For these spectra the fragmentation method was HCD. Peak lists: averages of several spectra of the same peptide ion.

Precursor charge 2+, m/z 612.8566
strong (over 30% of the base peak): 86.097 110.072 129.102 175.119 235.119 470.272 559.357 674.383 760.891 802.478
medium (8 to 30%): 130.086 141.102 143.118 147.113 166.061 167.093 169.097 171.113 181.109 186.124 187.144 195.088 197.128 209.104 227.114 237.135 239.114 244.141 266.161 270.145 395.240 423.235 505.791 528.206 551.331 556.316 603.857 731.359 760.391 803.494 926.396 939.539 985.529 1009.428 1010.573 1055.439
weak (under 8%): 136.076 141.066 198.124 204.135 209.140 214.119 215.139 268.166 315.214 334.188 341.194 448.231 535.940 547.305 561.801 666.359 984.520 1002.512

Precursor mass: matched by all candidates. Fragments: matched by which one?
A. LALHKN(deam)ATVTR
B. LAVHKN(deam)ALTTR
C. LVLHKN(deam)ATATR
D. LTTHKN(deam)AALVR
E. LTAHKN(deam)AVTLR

E, that is, LTAHKN(deam)AVTLR.

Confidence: 99%
Ion assignments: 175.119 y(1), 559.357 y(5), 674.383 y(6), 802.478 y(7), 939.539 y(8), 470.272 y(8)^2, 1010.573 y(9), 505.791 y(9)^2, 556.316 y(10)^2, 215.139 b(2), 423.235 b(4), 551.331 b(5), 666.359 b(6), 547.305 y(10)-18^2, 197.128 b(2)-18, 268.166 b(3)-18, 187.144 a(2), 395.240 a(4), 603.857 precursor-18^2, 143.118 int. AV-28, 171.113 int. AV, 181.109 int. AH-28, 209.104 int. AH, 266.161 int. HK, 86.097 imm(L/I), 110.072 imm(H), 803.494 y(7) isotope